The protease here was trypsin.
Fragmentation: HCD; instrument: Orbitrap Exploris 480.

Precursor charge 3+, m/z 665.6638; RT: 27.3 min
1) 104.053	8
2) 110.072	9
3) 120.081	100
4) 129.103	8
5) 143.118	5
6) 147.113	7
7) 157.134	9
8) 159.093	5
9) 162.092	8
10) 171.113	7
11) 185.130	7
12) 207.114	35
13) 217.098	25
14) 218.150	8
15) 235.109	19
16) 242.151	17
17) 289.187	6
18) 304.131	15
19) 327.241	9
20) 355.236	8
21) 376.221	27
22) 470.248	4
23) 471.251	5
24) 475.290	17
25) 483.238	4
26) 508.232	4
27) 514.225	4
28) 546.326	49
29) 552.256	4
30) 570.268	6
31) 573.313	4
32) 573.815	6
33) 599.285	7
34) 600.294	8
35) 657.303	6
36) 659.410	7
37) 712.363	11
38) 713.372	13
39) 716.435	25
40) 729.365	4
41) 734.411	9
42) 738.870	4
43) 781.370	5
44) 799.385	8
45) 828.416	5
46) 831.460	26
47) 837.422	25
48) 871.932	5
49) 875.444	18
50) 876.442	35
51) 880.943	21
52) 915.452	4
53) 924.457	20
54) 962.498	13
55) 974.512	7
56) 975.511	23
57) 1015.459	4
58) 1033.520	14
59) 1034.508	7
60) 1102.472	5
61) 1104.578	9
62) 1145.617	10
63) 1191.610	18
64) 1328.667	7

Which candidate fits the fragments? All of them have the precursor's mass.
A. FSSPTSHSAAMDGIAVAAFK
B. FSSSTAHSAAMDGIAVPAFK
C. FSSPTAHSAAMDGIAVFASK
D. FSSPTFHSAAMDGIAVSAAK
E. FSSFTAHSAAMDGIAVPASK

D

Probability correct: 0.99
Peak identities:
- y1, 147.113
- y2, 218.150
- y3, 289.187
- y4, 376.221
- y5, 475.290
- y6, 546.326
- y7, 659.410
- y8, 716.435
- y9, 831.460
- y10, 962.498
- y12, 1104.578
- y13, 1191.610
- y14, 1328.667
- y17++, 837.422
- y18++, 880.943
- y19++, 924.457
- b2, 235.109
- y1-H2O, 129.103
- y15-H2O++, 729.365
- y17-H2O++, 828.416
- y18-H2O++, 871.932
- y19-H2O++, 915.452
- b2-H2O, 217.098
- b3-H2O, 304.131
- b10-H2O, 1015.459
- b10-H2O++, 508.232
- a2, 207.114
- GI-CO internal, 143.118
- GI internal, 171.113
- PTFH internal, 483.238
- PTFHS internal, 570.268
- imm(M), 104.053
- imm(H), 110.072
- imm(F), 120.081
Likely interfering peptide: ALGLVYIESHAR/2 at m/z 664.88, with b2 185.130, b3 242.151, b4 355.236, y4 470.248, y7 875.444, y8 974.512